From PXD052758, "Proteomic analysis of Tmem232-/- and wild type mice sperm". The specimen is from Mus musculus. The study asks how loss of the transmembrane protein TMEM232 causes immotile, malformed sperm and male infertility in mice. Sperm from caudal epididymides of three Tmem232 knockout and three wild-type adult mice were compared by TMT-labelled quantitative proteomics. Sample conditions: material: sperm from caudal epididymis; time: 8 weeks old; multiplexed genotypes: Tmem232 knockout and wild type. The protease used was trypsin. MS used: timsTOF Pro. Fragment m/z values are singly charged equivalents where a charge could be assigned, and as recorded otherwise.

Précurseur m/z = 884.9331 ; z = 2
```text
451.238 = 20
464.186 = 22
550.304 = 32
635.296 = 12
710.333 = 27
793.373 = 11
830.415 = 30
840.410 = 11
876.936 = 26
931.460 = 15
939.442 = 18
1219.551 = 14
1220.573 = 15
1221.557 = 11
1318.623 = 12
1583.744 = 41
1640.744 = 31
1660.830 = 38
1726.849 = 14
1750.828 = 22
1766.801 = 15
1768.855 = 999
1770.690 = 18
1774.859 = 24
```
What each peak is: 464.186 y3+ +EC(cam)R | 830.415 y7+ | 931.460 y8+ +T | 1219.551 y10+ +C(cam)Q | 1318.623 y11+ +V | 1583.744 y13+ +HQ | 1640.744 y14+ +G | 451.238 b4+ | 550.304 b5+ +V | 710.333 b6+ +C(cam) | 939.442 b8+ +QT | 1768.855 precursor+
Best match: KGHQVC(cam)QTPVGIEC(cam)R, secure, 99%
Modified residues: carbamidomethylation on C6 and carbamidomethylation on C14
Theoretical neutral mass: 1767.8509 Da
Explained intensity: 85%
Bonds covered: 8 of 14
Protein match: Mucin-2 (Muc5b, E9Q5I3)
Position in protein: 1373-1387
Species: Mus musculus
Precursor neutral mass: 1767.852 Da
Order not shown by the fragments: H3-Q4, P9-I12, E13-R15